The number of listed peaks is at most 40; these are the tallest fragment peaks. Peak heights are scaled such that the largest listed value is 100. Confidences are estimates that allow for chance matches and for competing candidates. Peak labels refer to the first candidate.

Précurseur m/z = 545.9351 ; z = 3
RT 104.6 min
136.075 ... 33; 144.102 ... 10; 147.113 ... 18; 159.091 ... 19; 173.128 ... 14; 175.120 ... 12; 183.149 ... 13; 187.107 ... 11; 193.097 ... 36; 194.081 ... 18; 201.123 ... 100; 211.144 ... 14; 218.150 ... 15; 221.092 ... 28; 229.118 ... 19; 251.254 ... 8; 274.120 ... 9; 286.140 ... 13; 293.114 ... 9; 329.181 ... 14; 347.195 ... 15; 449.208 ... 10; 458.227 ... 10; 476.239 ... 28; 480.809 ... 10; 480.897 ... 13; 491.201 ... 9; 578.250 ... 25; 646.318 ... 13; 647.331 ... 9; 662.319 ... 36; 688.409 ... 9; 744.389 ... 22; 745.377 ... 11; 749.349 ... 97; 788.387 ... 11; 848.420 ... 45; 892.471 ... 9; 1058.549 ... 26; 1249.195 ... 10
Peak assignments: y1 +K at 147.113, y2 +A at 218.150, y3 +E at 347.195, y4 +E at 476.239, y5 +W at 662.319, y6 +S at 749.349, y7 +V at 848.420, y9 +PL at 1058.549, b2 +DL at 229.118, b3 +G at 286.140, b4 +Y at 449.208, b5 +E at 578.250, b7 +PL at 788.387, y3-H2O at 329.181, y4-H2O at 458.227, a2 at 201.123, internal PL-CO at 183.149, internal VS at 187.107, internal GY-CO at 193.097, internal PL at 211.144, internal GY at 221.092, internal SW at 274.120, internal YE at 293.114, Y immonium at 136.075, W immonium at 159.091
Best candidate: DLGYEPLVSWEEAK
Conf.: 0.99
Runners-up: nothing close
Elemental formula: C75H110N16O25; Share of listed intensity explained: 79%; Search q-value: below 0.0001

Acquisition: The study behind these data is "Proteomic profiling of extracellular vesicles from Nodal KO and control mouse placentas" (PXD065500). Biological source: Mus musculus. Experimental condition: material: placental extracellular vesicles; time: embryonic day 10.5; extract: size exclusion chromatography EVs, gel band. Proteins were digested with trypsin. The measurements were made on Orbitrap Fusion.